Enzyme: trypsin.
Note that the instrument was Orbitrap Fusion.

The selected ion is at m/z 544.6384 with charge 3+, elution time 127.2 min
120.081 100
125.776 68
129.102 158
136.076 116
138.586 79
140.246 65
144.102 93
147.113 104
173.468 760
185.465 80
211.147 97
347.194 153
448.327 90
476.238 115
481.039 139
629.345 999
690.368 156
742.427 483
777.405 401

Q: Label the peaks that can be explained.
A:
147.113: y1 +K
347.194: y3 +AE
476.238: y4 +E
690.368: y6 +TL
777.405: y7 +S
629.345: b5
742.427: b6 +L
129.102: y1-H2O
211.147: int IP
120.081: immonium F

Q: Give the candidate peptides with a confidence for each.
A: RIPFDLLSTLEAEK
Confidence: near certain

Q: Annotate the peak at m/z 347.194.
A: m/z: 347.194 | Ion: y3 | Description: the last 3 residues (AEK), charge 1+